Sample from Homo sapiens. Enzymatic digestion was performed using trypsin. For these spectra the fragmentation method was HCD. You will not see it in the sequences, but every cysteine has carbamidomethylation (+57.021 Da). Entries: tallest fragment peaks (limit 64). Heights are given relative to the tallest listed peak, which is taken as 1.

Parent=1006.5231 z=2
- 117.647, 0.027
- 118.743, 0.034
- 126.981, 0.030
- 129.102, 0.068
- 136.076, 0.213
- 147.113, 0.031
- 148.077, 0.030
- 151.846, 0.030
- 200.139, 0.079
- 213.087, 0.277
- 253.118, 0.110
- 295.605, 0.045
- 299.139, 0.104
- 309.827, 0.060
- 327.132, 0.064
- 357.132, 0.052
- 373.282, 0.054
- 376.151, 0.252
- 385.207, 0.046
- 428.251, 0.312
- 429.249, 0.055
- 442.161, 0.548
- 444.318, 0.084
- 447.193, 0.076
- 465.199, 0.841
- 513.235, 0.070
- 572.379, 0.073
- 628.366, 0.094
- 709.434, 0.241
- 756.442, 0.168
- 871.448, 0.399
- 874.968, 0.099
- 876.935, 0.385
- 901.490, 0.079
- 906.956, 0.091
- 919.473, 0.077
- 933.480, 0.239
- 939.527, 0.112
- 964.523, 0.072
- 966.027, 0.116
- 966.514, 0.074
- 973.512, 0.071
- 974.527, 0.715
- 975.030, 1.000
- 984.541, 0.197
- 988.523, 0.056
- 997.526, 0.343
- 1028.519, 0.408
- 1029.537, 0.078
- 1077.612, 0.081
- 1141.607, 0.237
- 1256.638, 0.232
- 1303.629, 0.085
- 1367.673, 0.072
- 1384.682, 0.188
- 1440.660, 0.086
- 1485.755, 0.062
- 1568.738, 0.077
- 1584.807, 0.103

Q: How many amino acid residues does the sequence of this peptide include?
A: 18 residues in total.

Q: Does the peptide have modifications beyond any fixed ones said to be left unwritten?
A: Affirmative: oxidation on M11.

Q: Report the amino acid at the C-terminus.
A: K, lysine.

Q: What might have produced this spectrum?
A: AKLDSLQDIGM[Oxidation]DHQALLK
Conf.: 0.99

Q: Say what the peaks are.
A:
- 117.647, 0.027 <none>
- 118.743, 0.034 <none>
- 126.981, 0.030 <none>
- 129.102, 0.068 <y1-H2O>
- 136.076, 0.213 <none>
- 147.113, 0.031 <y1>
- 148.077, 0.030 <none>
- 151.846, 0.030 <none>
- 200.139, 0.079 <b2>
- 213.087, 0.277 <none>
- 253.118, 0.110 <none>
- 295.605, 0.045 <none>
- 299.139, 0.104 <none>
- 309.827, 0.060 <none>
- 327.132, 0.064 <none>
- 357.132, 0.052 <none>
- 373.282, 0.054 <y3>
- 376.151, 0.252 <none>
- 385.207, 0.046 <none>
- 428.251, 0.312 <b4>
- 429.249, 0.055 <none>
- 442.161, 0.548 <none>
- 444.318, 0.084 <y4>
- 447.193, 0.076 <none>
- 465.199, 0.841 <none>
- 513.235, 0.070 <none>
- 572.379, 0.073 <y5>
- 628.366, 0.094 <b6>
- 709.434, 0.241 <y6>
- 756.442, 0.168 <none>
- 871.448, 0.399 <b8>
- 874.968, 0.099 <y16-CH4SO²⁺>
- 876.935, 0.385 <b16²⁺>
- 901.490, 0.079 <none>
- 906.956, 0.091 <y16²⁺>
- 919.473, 0.077 <none>
- 933.480, 0.239 <b17²⁺>
- 939.527, 0.112 <none>
- 964.523, 0.072 <y9-CH4SO>
- 966.027, 0.116 <none>
- 966.514, 0.074 <b9-H2O>
- 973.512, 0.071 <none>
- 974.527, 0.715 <precursor-CH4SO²⁺>
- 975.030, 1.000 <precursor-CH4SO²⁺+i>
- 984.541, 0.197 <b9>
- 988.523, 0.056 <none>
- 997.526, 0.343 <precursor-H2O²⁺>
- 1028.519, 0.408 <y9>
- 1029.537, 0.078 <none>
- 1077.612, 0.081 <y10-CH4SO>
- 1141.607, 0.237 <y10>
- 1256.638, 0.232 <y11>
- 1303.629, 0.085 <b12>
- 1367.673, 0.072 <y12-NH3>
- 1384.682, 0.188 <y12>
- 1440.660, 0.086 <b13>
- 1485.755, 0.062 <none>
- 1568.738, 0.077 <b14>
- 1584.807, 0.103 <y14>

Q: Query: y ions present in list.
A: y1, y3, y4, y5, y6, y9, y10, y11, y12, y14 and y16.